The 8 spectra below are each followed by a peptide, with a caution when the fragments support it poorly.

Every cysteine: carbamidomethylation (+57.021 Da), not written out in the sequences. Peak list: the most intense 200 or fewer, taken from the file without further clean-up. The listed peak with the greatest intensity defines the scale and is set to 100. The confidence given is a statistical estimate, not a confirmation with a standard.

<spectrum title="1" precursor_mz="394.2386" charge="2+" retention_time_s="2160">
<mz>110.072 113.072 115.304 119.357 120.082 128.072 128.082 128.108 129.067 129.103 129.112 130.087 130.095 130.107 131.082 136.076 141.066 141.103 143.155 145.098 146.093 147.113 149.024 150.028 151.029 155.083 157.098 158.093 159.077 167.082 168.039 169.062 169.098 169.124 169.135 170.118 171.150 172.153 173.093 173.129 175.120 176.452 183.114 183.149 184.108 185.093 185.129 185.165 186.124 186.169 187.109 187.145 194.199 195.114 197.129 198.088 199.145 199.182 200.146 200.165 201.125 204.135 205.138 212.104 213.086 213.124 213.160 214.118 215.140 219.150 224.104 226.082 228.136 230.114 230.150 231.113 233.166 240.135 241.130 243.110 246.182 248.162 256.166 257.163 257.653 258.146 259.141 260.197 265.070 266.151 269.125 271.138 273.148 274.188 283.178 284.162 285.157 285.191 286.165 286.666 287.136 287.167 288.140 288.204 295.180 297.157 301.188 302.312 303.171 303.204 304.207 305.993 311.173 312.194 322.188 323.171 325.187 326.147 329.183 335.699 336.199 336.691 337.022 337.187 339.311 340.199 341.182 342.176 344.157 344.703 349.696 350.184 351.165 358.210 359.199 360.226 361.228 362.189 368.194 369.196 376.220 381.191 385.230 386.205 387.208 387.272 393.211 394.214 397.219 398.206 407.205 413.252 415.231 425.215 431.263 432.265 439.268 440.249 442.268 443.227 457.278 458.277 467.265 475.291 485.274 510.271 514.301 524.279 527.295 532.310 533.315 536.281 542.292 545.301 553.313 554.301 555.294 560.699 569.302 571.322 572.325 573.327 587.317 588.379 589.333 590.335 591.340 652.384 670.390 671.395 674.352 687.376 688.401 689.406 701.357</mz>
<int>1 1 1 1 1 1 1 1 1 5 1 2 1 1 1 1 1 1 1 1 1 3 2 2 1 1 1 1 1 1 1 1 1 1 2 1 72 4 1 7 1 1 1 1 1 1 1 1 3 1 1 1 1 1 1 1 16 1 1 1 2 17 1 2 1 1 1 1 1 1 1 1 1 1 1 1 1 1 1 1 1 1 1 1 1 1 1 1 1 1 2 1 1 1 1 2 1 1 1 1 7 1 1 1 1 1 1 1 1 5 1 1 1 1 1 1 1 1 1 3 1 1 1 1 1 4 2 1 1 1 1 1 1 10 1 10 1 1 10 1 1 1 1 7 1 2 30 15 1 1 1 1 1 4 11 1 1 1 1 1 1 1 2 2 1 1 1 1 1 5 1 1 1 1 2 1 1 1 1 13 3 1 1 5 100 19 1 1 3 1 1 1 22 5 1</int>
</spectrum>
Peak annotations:
* 129.067 = internal-AG
* 129.103 = y1-H2O
* 130.087 = y1-NH3
* 131.082 = internal-GT-CO
* 141.066 = internal-GT-H2O
* 145.098 = internal-TA-CO
* 147.113 = y1
* 155.083 = internal-TA-H2O
* 157.098 = internal-VG
* 159.077 = internal-GT
* 171.150 = a2
* 172.153 = a2 iso1
* 173.093 = internal-TA
* 186.124 = y2-H2O
* 187.109 = y2-NH3
* 199.145 = b2
* 200.146 = b2 iso1
* 204.135 = y2
* 205.138 = y2 iso1
* 212.104 = internal-GTA-H2O
* 214.118 = internal-GVG
* 228.136 = internal-AGV
* 230.114 = internal-GTA
* 256.166 = b3
* 257.653 = y6-H2O++
* 258.146 = y6-NH3++
* 285.157 = internal-AGVG
* 285.191 = y3-H2O
* 286.165 = y7-H2O++
* 286.666 = y7-H2O++ iso1
* 287.136 = internal-GTAG
* 288.140 = internal-GTAG iso1
* 303.204 = y3
* 304.207 = y3 iso1
* 329.183 = internal-VGTA
* 335.699 = y8-H2O++
* 336.199 = y8-H2O++ iso1
* 344.703 = y8++
* 360.226 = y4
* 361.228 = y4 iso1
* 385.230 = parent-H2O++
* 431.263 = y5
* 432.265 = y5 iso1
* 457.278 = a6
* 458.277 = a6 iso1
* 467.265 = b6-H2O
* 485.274 = b6
* 514.301 = y6-H2O
* 532.310 = y6
* 533.315 = y6 iso1
* 571.322 = y7-H2O
* 572.325 = y7-H2O iso1
* 573.327 = y7-H2O iso2
* 589.333 = y7
* 590.335 = y7 iso1
* 591.340 = y7 iso2
* 670.390 = y8-H2O
* 671.395 = y8-H2O iso1
* 688.401 = y8
* 689.406 = y8 iso1
Rank 1: VVGTAGVGK
ID confidence: very high
Other possibilities: none

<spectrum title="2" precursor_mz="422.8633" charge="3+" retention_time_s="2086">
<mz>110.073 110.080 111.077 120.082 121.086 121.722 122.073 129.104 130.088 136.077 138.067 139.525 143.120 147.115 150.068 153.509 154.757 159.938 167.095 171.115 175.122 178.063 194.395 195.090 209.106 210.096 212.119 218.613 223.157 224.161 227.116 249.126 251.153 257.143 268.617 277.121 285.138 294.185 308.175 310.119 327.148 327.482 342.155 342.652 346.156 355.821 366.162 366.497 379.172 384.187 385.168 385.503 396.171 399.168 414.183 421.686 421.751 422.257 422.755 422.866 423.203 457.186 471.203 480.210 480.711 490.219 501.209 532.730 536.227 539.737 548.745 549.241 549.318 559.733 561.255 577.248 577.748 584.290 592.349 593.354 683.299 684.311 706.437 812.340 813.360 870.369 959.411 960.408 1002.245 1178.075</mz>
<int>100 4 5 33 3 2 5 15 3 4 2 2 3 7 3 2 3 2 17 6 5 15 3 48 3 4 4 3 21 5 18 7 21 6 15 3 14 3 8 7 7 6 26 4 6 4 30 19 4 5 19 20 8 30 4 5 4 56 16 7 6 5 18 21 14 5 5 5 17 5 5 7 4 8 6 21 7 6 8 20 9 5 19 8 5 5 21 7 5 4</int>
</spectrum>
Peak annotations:
* 110.073 = imm H
* 111.077 = imm H iso1
* 120.082 = imm F
* 121.086 = imm F iso1
* 143.120 = a2
* 167.095 = internal-GH-CO
* 171.115 = b2
* 195.090 = internal-GH
* 209.106 = y2-H2O
* 227.116 = y2
* 249.126 = internal-FE-CO
* 257.143 = internal-HF-CO
* 268.617 = y5++
* 277.121 = internal-FE
* 285.138 = internal-HF
* 308.175 = b3
* 310.119 = internal-HGD
* 342.155 = y6++
* 366.162 = y9+++
* 366.497 = y9+++ iso1
* 385.168 = y10+++
* 385.503 = y10+++ iso1
* 396.171 = internal-HFE-H2O
* 399.168 = y4
* 414.183 = internal-HFE
* 422.866 = parent+++
* 423.203 = parent+++ iso1
* 457.186 = internal-FHGD
* 471.203 = y8-H2O++
* 480.210 = y8++
* 480.711 = y8++ iso1
* 536.227 = y5
* 539.737 = y9-H2O++
* 548.745 = y9++
* 561.255 = internal-HFEF
* 577.248 = y10++
* 577.748 = y10++ iso1
* 584.290 = b5
* 683.299 = y6
* 812.340 = y7
* 959.411 = y8
* 960.408 = y8 iso1
Rank 1: IGHFEFHGDHA
ID confidence: very high
Other possibilities: none

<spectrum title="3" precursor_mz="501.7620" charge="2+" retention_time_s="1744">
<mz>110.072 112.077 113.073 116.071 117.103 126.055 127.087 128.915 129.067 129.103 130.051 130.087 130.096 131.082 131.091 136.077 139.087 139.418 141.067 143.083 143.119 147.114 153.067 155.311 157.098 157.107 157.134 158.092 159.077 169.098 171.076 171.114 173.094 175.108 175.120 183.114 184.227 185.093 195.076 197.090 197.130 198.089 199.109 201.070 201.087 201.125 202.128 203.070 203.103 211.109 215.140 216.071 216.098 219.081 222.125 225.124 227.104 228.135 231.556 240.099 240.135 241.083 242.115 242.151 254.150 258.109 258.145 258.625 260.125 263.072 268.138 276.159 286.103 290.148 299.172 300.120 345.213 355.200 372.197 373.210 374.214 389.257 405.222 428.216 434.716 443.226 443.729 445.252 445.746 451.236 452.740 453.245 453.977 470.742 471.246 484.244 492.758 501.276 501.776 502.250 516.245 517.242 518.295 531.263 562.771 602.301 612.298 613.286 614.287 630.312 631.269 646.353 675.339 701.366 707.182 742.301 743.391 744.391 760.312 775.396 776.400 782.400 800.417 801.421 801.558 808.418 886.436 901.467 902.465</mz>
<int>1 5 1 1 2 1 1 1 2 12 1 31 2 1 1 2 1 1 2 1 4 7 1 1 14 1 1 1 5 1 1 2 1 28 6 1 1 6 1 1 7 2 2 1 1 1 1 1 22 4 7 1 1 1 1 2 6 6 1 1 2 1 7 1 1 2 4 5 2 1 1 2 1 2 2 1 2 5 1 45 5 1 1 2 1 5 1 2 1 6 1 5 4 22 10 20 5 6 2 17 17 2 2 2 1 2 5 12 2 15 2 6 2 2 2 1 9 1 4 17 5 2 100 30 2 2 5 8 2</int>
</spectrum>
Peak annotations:
* 129.103 = y1-H2O
* 130.087 = y1-NH3
* 131.082 = internal-TG-CO
* 131.091 = y1-NH3 iso1
* 141.067 = internal-TG-H2O
* 143.119 = internal-GL-CO
* 147.114 = y1
* 159.077 = internal-TG
* 171.114 = internal-GL
* 175.108 = a2
* 185.093 = b2-H2O
* 199.109 = internal-EP-CO
* 203.103 = b2
* 227.104 = internal-EP
* 240.099 = internal-QE-H2O
* 242.115 = b3-H2O
* 242.151 = internal-LQ
* 258.109 = internal-QE
* 258.145 = y2-H2O
* 260.125 = b3
* 276.159 = y2
* 299.172 = internal-GLQ
* 345.213 = a4
* 355.200 = b4-H2O
* 373.210 = b4
* 374.214 = b4 iso1
* 428.216 = internal-GLQE
* 451.236 = y8++
* 484.244 = b5-NH3
* 492.758 = parent-H2O++
* 612.298 = b6-H2O
* 613.286 = b6-NH3
* 614.287 = b6-NH3 iso1
* 630.312 = b6
* 743.391 = y6
* 744.391 = y6 iso1
* 782.400 = y7-H2O
* 800.417 = y7
* 801.421 = y7 iso1
* 901.467 = y8
* 902.465 = y8 iso1
Rank 1: TTGLQEPEK
ID confidence: very high
Other possibilities: none

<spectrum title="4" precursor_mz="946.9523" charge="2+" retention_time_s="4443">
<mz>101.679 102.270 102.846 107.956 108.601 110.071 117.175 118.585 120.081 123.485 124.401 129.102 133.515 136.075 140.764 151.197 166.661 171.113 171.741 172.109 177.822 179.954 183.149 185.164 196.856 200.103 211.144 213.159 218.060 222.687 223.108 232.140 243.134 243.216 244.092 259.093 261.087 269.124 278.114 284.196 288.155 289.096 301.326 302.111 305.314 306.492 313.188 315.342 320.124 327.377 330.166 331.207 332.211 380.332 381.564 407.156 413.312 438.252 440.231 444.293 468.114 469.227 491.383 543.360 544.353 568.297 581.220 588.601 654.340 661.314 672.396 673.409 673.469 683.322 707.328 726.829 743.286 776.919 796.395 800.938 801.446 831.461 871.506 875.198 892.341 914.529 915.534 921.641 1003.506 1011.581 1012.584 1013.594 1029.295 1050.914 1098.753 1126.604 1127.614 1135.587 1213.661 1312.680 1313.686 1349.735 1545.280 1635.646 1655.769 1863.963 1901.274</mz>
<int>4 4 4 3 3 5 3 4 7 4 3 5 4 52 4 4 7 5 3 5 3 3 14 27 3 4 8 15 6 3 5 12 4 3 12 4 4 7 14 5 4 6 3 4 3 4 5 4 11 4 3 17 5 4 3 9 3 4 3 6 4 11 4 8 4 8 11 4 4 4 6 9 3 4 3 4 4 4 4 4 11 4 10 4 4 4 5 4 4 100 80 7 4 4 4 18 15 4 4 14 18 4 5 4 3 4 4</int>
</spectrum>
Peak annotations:
* 136.075 = imm Y
* 232.140 = y2
* 320.124 = b3-H2O
* 331.207 = y3
* 332.211 = y3 iso1
* 407.156 = internal-YNE
* 444.293 = y4
* 469.227 = internal-PLEE
* 543.360 = y5
* 568.297 = internal-PLEEV
* 581.220 = b5
* 672.396 = y6
* 801.446 = y7
* 914.529 = y8
* 1011.581 = y9
* 1012.584 = y9 iso1
* 1013.594 = y9 iso2
* 1126.604 = y10
* 1127.614 = y10 iso1
* 1312.680 = y11
* 1313.686 = y11 iso1
Rank 1: SSYNEWDPLEEVIVGR
ID confidence: very high
Other possibilities: none

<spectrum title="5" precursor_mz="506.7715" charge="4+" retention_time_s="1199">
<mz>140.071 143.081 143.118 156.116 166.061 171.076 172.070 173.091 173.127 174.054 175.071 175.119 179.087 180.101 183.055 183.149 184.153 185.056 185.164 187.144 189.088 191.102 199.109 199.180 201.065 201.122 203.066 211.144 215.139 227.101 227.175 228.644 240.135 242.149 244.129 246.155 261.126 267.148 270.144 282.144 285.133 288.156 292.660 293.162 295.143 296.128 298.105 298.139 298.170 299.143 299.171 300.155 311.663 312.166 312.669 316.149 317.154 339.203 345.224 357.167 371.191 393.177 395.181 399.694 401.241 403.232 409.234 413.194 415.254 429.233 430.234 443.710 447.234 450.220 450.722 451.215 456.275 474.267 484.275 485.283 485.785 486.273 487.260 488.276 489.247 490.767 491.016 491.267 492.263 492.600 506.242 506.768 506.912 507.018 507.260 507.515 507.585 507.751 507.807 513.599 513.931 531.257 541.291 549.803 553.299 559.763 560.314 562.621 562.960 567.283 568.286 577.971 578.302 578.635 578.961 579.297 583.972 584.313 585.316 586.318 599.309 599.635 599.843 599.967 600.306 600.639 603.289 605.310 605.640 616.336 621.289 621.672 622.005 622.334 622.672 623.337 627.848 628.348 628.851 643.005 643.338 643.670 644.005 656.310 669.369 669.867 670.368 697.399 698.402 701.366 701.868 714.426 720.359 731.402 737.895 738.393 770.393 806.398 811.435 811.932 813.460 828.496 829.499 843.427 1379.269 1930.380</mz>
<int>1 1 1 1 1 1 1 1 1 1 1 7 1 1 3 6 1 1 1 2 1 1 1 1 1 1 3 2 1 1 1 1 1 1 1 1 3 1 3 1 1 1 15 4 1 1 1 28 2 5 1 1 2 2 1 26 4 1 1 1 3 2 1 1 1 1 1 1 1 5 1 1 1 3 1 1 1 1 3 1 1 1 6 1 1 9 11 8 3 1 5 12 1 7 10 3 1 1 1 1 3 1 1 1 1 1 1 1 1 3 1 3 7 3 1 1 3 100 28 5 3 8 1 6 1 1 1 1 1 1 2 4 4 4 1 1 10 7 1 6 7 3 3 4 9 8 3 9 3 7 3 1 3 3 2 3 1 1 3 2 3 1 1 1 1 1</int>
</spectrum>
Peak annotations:
* 175.119 = y1
* 183.149 = a2
* 184.153 = a2 iso1
* 211.144 = b2
* 246.155 = y2
* 312.166 = b5++
* 312.669 = b5++ iso1
* 339.203 = b3
* 345.224 = y3
* 486.273 = b4
* 490.767 = parent-CH4SO++++
* 491.016 = parent-CH4SO++++ iso1
* 491.267 = parent-CH4SO++++ iso2
* 506.768 = parent++++
* 507.018 = parent++++ iso1
* 513.599 = y14+++
* 541.291 = y10-NH3++
* 549.803 = y10++
* 560.314 = y5
* 562.621 = y15+++
* 562.960 = y15+++ iso1
* 605.310 = y16+++
* 605.640 = y16+++ iso1
* 627.848 = y12++
* 628.348 = y12++ iso1
* 628.851 = y12++ iso2
* 643.005 = y17+++
* 643.338 = y17+++ iso1
* 643.670 = y17+++ iso2
* 644.005 = y17+++ iso3
* 669.369 = y13-CH4SO++
* 669.867 = y13-CH4SO++ iso1
* 670.368 = y13-CH4SO++ iso2
* 701.366 = y13++
* 701.868 = y13++ iso1
* 811.435 = y15-CH4SO++
* 811.932 = y15-CH4SO++ iso1
* 813.460 = y8
* 843.427 = y15++
Rank 1: PLQFHM(ox)GVERPGVTNVAR
ID confidence: high
Other possibilities: none

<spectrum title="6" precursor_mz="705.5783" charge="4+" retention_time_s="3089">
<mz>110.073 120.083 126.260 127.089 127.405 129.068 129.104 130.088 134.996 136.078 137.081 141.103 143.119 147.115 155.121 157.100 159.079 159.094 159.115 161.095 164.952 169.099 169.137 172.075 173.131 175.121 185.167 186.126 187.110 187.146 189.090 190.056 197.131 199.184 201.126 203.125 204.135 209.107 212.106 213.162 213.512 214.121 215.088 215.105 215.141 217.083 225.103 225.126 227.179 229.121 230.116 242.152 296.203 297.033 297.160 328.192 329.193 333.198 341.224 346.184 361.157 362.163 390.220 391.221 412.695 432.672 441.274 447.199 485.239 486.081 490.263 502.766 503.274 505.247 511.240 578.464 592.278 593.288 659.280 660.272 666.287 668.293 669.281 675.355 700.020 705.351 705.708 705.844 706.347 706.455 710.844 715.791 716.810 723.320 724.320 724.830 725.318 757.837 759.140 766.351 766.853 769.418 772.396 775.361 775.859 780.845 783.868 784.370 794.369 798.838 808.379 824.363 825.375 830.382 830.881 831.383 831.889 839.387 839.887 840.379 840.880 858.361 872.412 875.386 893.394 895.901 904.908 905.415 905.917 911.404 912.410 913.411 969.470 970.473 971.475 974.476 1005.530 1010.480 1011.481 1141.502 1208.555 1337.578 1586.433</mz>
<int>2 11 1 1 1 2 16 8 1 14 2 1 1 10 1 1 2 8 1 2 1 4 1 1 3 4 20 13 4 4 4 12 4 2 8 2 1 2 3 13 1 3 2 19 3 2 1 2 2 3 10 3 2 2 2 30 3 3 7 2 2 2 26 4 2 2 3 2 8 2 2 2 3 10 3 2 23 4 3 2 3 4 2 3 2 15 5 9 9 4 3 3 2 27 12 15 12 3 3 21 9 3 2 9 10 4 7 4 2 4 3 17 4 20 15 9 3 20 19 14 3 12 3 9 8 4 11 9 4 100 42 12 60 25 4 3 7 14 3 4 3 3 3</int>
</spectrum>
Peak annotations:
* 129.104 = y1-H2O
* 130.088 = y1-NH3
* 136.078 = imm Y
* 137.081 = imm Y iso1
* 147.115 = y1
* 159.094 = imm W
* 333.198 = y2
* 341.224 = internal-VLQ
* 361.157 = internal-TQM
* 362.163 = y6++
* 390.220 = y3
* 391.221 = y3 iso1
* 412.695 = y7++
* 447.199 = y8-H2O++
* 505.247 = y4
* 592.278 = y5
* 723.320 = y6
* 724.320 = y6 iso1
* 775.859 = b12++
* 824.363 = y7
* 893.394 = y8-H2O
* 911.404 = y8
* 912.410 = y8 iso1
* 913.411 = y8 iso2
* 1010.480 = y9
* 1011.481 = y9 iso1
* 1141.502 = y10
Rank 1: YRVLQCQ(deam)EEELTQMVSTMSDGWK
ID confidence: low
Other possibilities: YRVLQ(deam)CQEEELTQMVSTMSDGWK, low; YRVLQCQEEELTQ(deam)MVSTMSDGWK, very low
The doubt is over which residue is modified.

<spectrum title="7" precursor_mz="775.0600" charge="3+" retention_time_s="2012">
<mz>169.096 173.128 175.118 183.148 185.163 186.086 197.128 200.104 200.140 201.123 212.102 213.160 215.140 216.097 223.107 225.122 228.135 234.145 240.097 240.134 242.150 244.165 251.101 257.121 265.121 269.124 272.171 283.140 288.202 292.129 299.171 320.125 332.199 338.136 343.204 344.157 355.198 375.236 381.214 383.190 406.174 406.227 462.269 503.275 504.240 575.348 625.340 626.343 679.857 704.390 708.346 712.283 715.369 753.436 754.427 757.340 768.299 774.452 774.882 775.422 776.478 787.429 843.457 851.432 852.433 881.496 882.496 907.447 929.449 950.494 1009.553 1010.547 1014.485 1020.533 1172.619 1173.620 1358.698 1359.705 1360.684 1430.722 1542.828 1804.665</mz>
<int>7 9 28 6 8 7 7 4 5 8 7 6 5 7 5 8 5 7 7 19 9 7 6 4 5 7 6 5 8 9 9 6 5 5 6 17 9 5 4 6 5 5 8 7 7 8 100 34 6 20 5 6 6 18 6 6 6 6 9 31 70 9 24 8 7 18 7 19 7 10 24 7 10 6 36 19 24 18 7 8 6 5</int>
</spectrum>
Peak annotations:
* 175.118 = y1
* 240.097 = b2-H2O
* 272.171 = y2
* 283.140 = internal-PGQ
* 320.125 = internal-SSY-H2O
* 338.136 = internal-SSY
* 343.204 = y3
* 625.340 = y6
* 626.343 = y6 iso1
* 679.857 = y11++
* 715.369 = y12++
* 753.436 = y7
* 881.496 = y8
* 882.496 = y8 iso1
* 1009.553 = y9
* 1172.619 = y10
* 1173.620 = y10 iso1
* 1358.698 = y11
* 1359.705 = y11 iso1
* 1542.828 = y13
Rank 1: (ac)-QSVSSSYLAWYQQKPGQAPR
ID confidence: high
Other possibilities: none

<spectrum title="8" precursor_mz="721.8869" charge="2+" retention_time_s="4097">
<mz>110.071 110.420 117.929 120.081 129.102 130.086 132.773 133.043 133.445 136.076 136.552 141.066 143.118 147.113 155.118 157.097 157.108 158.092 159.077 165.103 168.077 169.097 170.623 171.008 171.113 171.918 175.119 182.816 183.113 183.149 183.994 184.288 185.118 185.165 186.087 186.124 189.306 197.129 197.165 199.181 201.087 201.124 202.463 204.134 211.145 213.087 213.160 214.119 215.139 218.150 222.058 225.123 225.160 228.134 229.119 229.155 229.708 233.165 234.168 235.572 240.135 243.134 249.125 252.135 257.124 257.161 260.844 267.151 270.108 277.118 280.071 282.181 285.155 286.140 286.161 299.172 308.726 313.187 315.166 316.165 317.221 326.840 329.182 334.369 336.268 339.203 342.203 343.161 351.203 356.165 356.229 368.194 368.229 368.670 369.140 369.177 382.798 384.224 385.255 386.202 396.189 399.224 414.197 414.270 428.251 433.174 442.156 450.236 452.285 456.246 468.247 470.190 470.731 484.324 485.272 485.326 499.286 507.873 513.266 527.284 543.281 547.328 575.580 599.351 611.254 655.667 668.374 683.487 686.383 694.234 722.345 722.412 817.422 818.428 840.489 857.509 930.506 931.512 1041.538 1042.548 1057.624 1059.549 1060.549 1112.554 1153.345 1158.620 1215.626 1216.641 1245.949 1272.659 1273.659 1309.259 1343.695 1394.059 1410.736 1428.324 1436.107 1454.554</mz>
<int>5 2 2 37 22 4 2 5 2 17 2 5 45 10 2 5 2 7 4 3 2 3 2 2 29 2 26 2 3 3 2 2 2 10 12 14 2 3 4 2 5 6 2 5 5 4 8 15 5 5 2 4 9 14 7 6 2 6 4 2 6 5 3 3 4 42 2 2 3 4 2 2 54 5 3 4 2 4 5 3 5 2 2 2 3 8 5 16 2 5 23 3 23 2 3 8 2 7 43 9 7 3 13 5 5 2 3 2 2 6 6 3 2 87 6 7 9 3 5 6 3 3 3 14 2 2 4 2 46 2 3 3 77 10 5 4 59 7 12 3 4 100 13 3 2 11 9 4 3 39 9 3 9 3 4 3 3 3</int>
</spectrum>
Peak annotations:
* 129.102 = internal-GV-CO
* 143.118 = a2
* 157.097 = internal-GV
* 157.108 = y1-H2O
* 158.092 = y1-NH3
* 171.113 = b2
* 175.119 = y1
* 183.149 = internal-PI-CO
* 186.087 = internal-AGG
* 197.129 = internal-VP
* 201.124 = internal-VE-CO
* 211.145 = internal-PI
* 214.119 = internal-GGV
* 215.139 = internal-EL-CO
* 225.123 = internal-EL-H2O
* 228.134 = b3
* 229.119 = internal-VE
* 243.134 = internal-EL
* 257.161 = a4
* 285.155 = b4
* 286.140 = internal-GVE
* 286.161 = b4 iso1
* 342.203 = internal-VEL
* 343.161 = internal-GGVE
* 356.229 = a5
* 368.229 = y3-NH3
* 384.224 = b5
* 385.255 = y3
* 399.224 = internal-GVEL
* 433.174 = internal-MSDV
* 484.324 = y4
* 485.272 = a6
* 485.326 = y4 iso1
* 513.266 = b6
* 599.351 = y5
* 668.374 = y6-H2O
* 686.383 = y6
* 817.422 = y7
* 818.428 = y7 iso1
* 930.506 = y8
* 931.512 = y8 iso1
* 1041.538 = y9-H2O
* 1042.548 = y9-H2O iso1
* 1059.549 = y9
* 1060.549 = y9 iso1
* 1158.620 = y10
* 1272.659 = y12
* 1273.659 = y12 iso1
* 1343.695 = y13
Rank 1: VAGGVELMSDVPIR
ID confidence: very high
Other possibilities: none

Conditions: organism=Homo sapiens. Note that fragmentation was by HCD.